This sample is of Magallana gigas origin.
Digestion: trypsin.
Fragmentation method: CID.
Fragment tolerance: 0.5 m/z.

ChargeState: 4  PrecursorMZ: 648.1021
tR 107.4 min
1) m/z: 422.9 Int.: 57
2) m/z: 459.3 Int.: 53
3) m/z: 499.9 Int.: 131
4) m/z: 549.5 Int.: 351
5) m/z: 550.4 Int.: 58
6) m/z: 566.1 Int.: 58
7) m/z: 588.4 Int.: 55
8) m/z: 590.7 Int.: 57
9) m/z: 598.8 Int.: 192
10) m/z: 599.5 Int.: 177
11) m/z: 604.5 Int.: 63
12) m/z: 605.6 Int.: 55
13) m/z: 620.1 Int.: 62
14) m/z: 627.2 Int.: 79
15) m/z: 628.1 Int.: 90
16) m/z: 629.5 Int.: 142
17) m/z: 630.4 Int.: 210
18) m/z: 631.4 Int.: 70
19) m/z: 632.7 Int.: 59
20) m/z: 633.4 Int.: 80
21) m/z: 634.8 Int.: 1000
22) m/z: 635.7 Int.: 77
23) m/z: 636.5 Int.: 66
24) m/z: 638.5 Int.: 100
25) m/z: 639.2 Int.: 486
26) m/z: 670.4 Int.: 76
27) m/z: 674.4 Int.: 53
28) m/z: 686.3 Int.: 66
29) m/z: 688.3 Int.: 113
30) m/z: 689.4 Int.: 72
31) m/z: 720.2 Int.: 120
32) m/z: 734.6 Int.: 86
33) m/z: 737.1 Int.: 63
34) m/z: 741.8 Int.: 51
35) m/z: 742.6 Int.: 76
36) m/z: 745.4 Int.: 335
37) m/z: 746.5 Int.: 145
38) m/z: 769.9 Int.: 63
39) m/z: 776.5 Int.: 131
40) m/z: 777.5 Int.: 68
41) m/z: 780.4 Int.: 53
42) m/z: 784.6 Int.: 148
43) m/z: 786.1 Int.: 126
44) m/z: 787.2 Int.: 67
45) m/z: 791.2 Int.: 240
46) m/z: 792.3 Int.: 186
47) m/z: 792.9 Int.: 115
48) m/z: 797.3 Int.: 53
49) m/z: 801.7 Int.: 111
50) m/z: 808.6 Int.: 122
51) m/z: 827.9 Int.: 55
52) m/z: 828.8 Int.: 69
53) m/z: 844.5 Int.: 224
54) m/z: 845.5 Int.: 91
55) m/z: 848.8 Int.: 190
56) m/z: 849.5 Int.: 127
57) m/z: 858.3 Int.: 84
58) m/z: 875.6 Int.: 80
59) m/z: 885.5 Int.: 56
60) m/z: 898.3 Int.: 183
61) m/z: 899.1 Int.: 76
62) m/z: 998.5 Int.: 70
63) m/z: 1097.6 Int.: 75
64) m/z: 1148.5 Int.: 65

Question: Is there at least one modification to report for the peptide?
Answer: Nope.

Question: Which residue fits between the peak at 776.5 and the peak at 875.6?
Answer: The step is 99.1; valine (V) has residue mass 99.1 and matches it.

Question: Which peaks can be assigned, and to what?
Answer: y5 (588.4); y7 +ST (776.5); y8 +V (875.6); y12^2+ (670.4); y13^2+ +V (720.2); y14^2+ +E (784.6); y15^2+ +S (827.9); b15^2+ (801.7); b18^3+ +IVS (634.8); b7-H2O (674.4); y7 13C (777.5)

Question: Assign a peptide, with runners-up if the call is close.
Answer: EAVVHGVNESEVTHIIVSTQLISK [0.99]

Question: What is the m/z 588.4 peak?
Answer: Peak at m/z 588.4, assigned y5: the last 5 residues (QLISK), charge 1+.